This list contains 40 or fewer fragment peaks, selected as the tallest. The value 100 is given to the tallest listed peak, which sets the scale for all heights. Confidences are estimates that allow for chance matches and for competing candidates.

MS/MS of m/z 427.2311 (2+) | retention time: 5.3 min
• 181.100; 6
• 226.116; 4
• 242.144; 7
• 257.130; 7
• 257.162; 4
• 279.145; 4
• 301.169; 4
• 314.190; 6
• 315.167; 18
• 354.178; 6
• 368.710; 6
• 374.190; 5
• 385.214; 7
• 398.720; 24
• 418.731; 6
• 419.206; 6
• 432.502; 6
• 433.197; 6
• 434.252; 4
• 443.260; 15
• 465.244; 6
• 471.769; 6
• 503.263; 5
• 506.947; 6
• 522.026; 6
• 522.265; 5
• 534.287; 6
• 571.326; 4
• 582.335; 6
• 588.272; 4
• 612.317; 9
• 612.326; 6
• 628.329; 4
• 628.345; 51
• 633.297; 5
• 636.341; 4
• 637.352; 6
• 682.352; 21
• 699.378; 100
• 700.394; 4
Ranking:
#1 GPAGQKPQA	secure
Monoisotopic mass: 852.4454 Da; Backbone bonds with an ion: 7 of 8; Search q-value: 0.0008; Protein match: Sphingosine kinase 2 (Sphk2, Q9JIA7); Measured neutral mass: 852.448 Da; Order not shown by the fragments: Q8-A9
Ions assigned:
• 181.100; 6 <?>
• 226.116; 4 <b3>
• 242.144; 7 <?>
• 257.130; 7 <?>
• 257.162; 4 <internal QK>
• 279.145; 4 <?>
• 301.169; 4 <?>
• 314.190; 6 <?>
• 315.167; 18 <y3>
• 354.178; 6 <internal PAGQ>
• 368.710; 6 <?>
• 374.190; 5 <b8-NH3++>
• 385.214; 7 <?>
• 398.720; 24 <y8++>
• 418.731; 6 <?>
• 419.206; 6 <?>
• 432.502; 6 <?>
• 433.197; 6 <?>
• 434.252; 4 <?>
• 443.260; 15 <y4>
• 465.244; 6 <?>
• 471.769; 6 <?>
• 503.263; 5 <?>
• 506.947; 6 <?>
• 522.026; 6 <?>
• 522.265; 5 <b6-NH3>
• 534.287; 6 <?>
• 571.326; 4 <y5>
• 582.335; 6 <?>
• 588.272; 4 <?>
• 612.317; 9 <?>
• 612.326; 6 <?>
• 628.329; 4 <?>
• 628.345; 51 <y6>
• 633.297; 5 <?>
• 636.341; 4 <b7>
• 637.352; 6 <?>
• 682.352; 21 <y7-NH3>
• 699.378; 100 <y7>
• 700.394; 4 <?>

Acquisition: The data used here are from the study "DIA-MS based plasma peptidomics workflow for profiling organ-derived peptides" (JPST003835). Sample: Mus musculus. Sample conditions: material: liver; extract: endogenous peptide extract. The workflow contained no protease digestion step. Instrument used: timsTOF HT.